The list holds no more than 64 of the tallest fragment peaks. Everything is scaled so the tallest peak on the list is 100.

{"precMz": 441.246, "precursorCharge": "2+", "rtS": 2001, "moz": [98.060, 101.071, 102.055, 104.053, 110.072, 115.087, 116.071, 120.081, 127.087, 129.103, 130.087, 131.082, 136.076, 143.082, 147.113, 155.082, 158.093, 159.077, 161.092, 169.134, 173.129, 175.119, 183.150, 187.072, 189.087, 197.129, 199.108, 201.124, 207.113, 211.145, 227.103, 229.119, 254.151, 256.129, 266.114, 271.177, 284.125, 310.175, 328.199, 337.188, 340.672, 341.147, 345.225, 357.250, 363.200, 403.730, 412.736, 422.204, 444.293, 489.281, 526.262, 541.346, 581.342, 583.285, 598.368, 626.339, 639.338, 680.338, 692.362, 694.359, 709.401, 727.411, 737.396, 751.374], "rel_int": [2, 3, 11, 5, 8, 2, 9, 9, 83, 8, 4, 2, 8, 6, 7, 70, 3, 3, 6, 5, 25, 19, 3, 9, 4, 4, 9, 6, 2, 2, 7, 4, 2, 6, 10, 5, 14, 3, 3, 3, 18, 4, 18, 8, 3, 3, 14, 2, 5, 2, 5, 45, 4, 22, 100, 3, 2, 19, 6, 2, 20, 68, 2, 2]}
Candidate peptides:
1. GPEGPVGIR (0.99)
Modifications: none
Bonds covered: 7 of 8
Taxon: Danio rerio
Residues whose order the peaks leave open: G7-I8
What each peak is: 102.055 imm(E); 127.087 a2; 155.082 b2; 158.093 y1-NH3; 159.077 int(EG-CO); 169.134 int(PV-CO); 175.119 y1; 187.072 int(EG); 197.129 int(PV); 199.108 int(PE-CO); 227.103 int(PE); 254.151 int(GPV); 256.129 a3; 266.114 b3-H2O; 271.177 y5^2; 284.125 b3; 328.199 y3-NH3; 341.147 b4; 345.225 y3; 403.730 y8-H2O^2; 412.736 y8^2; 444.293 y4; 541.346 y5; 581.342 y6-NH3; 598.368 y6; 709.401 y7-H2O; 727.411 y7

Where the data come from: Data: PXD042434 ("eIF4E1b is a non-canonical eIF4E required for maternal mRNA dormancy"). Sample origin: Danio rerio. The digest was prepared with trypsin. Method used for fragmentation: HCD.